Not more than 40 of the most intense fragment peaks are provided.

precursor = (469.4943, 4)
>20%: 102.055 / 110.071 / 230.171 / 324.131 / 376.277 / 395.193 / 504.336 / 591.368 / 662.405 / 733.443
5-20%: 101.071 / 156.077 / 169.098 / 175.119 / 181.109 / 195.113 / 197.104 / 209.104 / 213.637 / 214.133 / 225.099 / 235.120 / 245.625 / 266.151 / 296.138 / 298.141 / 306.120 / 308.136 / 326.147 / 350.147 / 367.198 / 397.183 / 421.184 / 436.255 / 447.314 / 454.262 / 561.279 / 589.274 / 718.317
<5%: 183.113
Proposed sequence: ADHPPAEVTSHAASGAK[+229.1629] - confident, 99%
Mods: a TMT 6/10/11-plex tag on K17
Formula: C77[13C]4H128N23[15N]O27
Monoisotopic mass: 1873.9485 Da
Precursor error: -0.2 ppm
Backbone bonds with an ion: 10 of 16
Organism: Homo sapiens
Residues whose order the peaks leave open: A1-H3, P5-A6, V8-H11
Assignments:
ion	m/z
y1	376.28
y2	447.31
y3	504.34
y4	591.37
y5	662.41
y6	733.44
b3	324.13
b4	421.18
b6	589.27
b7	718.32
b3-H2O	306.12
a3	296.14
a6	561.28
int PA	169.10
int HA-CO	181.11
int PP	195.11
int SH-CO	197.10
int HA	209.10
int SH	225.10
int HP	235.12
int PPA	266.15
int PAE	298.14
int TSH-H2O	308.14
int TSH	326.15
int DHP	350.15
int PPAE	395.19
int TSHA	397.18
imm E	102.06
imm H	110.07
tag ion	230.17

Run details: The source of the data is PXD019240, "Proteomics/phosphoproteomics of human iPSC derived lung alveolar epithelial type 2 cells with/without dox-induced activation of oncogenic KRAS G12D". The analysed material came from Homo sapiens. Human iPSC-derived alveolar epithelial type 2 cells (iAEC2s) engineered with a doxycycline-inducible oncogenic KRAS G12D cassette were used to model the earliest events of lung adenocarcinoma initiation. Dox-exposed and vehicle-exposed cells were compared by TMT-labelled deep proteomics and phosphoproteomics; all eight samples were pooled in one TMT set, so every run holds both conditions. Conditions of this sample: strain: iPSC line with NKX2-1 GFP and SFTPC tdTomato reporters; material: iPSC-derived alveolar epithelial type 2 cells; genotype: doxycycline-inducible KRAS G12D in AAVS1; extract: whole proteome; tmt mix: doxycycline vs vehicle. The protein sample was treated with trypsin for digestion. These spectra were measured on Q Exactive HF-X. Multiply charged fragments may be listed at their singly charged m/z, since the data were charge-deconvoluted.